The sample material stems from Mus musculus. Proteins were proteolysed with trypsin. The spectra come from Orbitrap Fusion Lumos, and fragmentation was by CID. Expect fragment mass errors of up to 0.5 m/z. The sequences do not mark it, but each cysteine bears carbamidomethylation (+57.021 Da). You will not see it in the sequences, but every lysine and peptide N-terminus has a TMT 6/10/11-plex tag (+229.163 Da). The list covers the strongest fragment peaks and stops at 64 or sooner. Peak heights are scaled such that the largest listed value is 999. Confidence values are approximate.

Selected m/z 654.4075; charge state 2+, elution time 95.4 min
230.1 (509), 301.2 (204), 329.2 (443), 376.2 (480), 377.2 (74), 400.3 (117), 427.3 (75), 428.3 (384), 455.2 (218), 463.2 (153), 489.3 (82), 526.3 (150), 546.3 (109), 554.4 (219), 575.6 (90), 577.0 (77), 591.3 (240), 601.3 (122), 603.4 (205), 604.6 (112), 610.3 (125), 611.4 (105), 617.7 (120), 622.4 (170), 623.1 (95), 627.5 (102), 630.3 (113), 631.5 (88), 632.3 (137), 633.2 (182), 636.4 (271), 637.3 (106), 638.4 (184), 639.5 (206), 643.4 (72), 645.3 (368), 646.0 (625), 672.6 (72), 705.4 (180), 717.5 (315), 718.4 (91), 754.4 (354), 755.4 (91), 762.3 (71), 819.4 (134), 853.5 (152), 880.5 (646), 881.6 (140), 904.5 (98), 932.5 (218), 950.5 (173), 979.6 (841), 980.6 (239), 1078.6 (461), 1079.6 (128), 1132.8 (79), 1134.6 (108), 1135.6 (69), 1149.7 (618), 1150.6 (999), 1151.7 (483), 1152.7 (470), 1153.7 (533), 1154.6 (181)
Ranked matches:
#1 VVYNGGIK	0.99
Formula: C55[13C]8H104N12[15N]2O15 | Theoretical neutral mass: 1306.8015 Da | Mass error: -0.8 ppm | Intensity explained: 37% | Backbone bonds with an ion: 7 of 7 | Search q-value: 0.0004 | Source protein: Arsenite methyltransferase (As3mt, Q91WU5) | Location: 274-281 | Order not shown by the fragments: none
Ion assignments: a(1) (301.2), b(1) (329.2), y(1) (376.2), y(1) isotope (377.2), a(2) (400.3), b(2) (428.3), y(2) (489.3), y(3) (546.3), b(3) (591.3), y(4) (603.4), p-H2O^2 (645.3), b(4) (705.4), y(5) (717.5), y(5) isotope (718.4), b(5) (762.3), b(6) (819.4), y(6) (880.5), y(6) isotope (881.6), b(7) (932.5), y(7) (979.6), y(7) isotope (980.6)